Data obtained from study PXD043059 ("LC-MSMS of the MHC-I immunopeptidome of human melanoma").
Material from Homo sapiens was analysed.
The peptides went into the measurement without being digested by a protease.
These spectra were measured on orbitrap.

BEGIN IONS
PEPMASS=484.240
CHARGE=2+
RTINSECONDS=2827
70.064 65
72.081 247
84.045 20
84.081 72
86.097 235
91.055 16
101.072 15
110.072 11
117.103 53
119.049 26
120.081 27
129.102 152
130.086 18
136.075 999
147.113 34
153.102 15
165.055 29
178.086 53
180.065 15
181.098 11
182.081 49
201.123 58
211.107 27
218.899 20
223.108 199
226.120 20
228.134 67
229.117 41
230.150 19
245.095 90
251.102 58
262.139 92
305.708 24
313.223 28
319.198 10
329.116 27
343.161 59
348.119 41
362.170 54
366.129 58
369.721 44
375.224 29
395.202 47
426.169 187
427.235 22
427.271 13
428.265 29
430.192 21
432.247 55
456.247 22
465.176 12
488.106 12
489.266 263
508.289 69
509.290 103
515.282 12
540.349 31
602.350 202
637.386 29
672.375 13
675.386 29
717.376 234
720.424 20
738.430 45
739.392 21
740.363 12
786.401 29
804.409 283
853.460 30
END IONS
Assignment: YSDIGGLDK - 99%
Mods: none
Elemental formula: C42H66N10O16
Calculated monoisotopic mass: 966.4658 Da
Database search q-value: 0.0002
Measured neutral mass: 966.465 Da
Fragment assignments: imm. K-NH3 = 84.08; imm. L/I = 86.10; y1-H2O = 129.10; y1-NH3 = 130.09; imm. Y = 136.08; y1 = 147.11; internal DI-CO = 201.12; a2 = 223.11; internal IGG = 228.13; internal DI = 229.12; b2 = 251.10; y2 = 262.14; internal DIGG = 343.16; b3-H2O = 348.12; b3 = 366.13; y3 = 375.22; y4 = 432.25; y5 = 489.27; y6 = 602.35; y7 = 717.38; y8-H2O = 786.40; y8 = 804.41